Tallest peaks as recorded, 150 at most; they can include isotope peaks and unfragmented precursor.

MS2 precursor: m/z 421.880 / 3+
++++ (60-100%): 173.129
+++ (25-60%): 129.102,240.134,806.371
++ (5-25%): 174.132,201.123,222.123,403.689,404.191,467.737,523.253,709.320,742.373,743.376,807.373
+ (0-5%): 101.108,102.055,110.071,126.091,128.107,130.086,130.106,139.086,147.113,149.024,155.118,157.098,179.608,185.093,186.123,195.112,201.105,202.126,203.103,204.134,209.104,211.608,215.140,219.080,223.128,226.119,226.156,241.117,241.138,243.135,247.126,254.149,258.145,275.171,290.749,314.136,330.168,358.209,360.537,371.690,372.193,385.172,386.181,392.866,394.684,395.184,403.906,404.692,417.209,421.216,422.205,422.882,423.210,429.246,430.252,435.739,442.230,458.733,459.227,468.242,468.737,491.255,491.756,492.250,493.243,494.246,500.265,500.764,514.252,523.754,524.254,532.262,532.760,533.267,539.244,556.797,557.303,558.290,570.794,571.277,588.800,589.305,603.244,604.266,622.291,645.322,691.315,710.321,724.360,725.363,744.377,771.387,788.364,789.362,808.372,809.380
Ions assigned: 147.113 (y1), 204.134 (y2), 275.171 (y3), 211.608 (y4 2+), 493.243 (y5), 247.126 (y5 2+), 622.291 (y6), 709.320 (y7), 806.371 (y8), 403.689 (y8 2+), 467.737 (y9 2+), 532.262 (y10 2+), 588.800 (y11 2+), 201.123 (b2), 330.168 (b3), 771.387 (b7), 129.102 (y1-H2O), 130.086 (y1-NH3), 186.123 (y2-H2O), 258.145 (y3-NH3), 358.209 (y4-CH4SO), 179.608 (y4-CH4SO 2+), 429.246 (y5-CH4SO), 558.290 (y6-CH4SO), 645.322 (y7-CH4SO), 742.373 (y8-CH4SO), 788.364 (y8-H2O), 371.690 (y8-CH4SO 2+), 394.684 (y8-H2O 2+), 435.739 (y9-CH4SO 2+), 458.733 (y9-H2O 2+), 459.227 (y9-NH3 2+), 523.253 (y10-H2O 2+), 556.797 (y11-CH4SO 2+), 173.129 (a2), 157.098 (int. PS-CO), 185.093 (int. PS), 215.140 (int. LE-CO), 219.080 (int. AM(ox)), 226.156 (int. KP), 243.135 (int. LE), 314.136 (int. PSE), 385.172 (int. PSEA), 442.230 (int. EKPS), 603.244 (int. PSEAM(ox)A), 101.108 (imm(K)), 102.055 (imm(E)), 130.106 (y1-H2O isotope), 174.132 (a2 isotope), 202.126 (b2 isotope), 372.193 (y8-CH4SO 2+ isotope), 395.184 (y8-H2O 2+ isotope), 404.191 (y8 2+ isotope), 404.692 (y8 2+ 2nd isotope), 430.252 (y5-CH4SO isotope), 468.242 (y9 2+ isotope), 494.246 (y5 isotope), 523.754 (y10-H2O 2+ isotope), 524.254 (y10-H2O 2+ 2nd isotope), 532.760 (y10 2+ isotope), 533.267 (y10 2+ 2nd isotope), 557.303 (y11-CH4SO 2+ isotope), 589.305 (y11 2+ isotope), 710.321 (y7 isotope), 743.376 (y8-CH4SO isotope), 744.377 (y8-CH4SO 2nd isotope), 789.362 (y8-H2O isotope), 807.373 (y8 isotope), 808.372 (y8 2nd isotope), 809.380 (y8 3rd isotope)
Top hit: SLEKPSEAM(ox)AGK
How sure: 99%
Mods: oxidation on M9
Monoisotopic mass: 1262.6177 Da
Backbone bonds with an ion: 11 of 11
Observed mass: 1262.618 Da
Stretches of unproven order: none

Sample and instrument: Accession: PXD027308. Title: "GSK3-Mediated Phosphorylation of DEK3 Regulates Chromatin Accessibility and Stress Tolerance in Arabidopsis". The sample was taken from Arabidopsis thaliana. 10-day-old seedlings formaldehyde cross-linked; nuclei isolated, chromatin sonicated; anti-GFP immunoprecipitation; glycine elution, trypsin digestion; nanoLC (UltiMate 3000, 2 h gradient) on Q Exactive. Sample details: material: seedling nuclei; time: 10 days old; genotype: DEK3 T313D-GFP (phospho-mimic); treatment: GFP immunoprecipitation; extract: anti-GFP pull-down of cross-linked nuclear extract. The digestion used trypsin. Spectra were acquired by HCD fragmentation; the instrument was Q Exactive.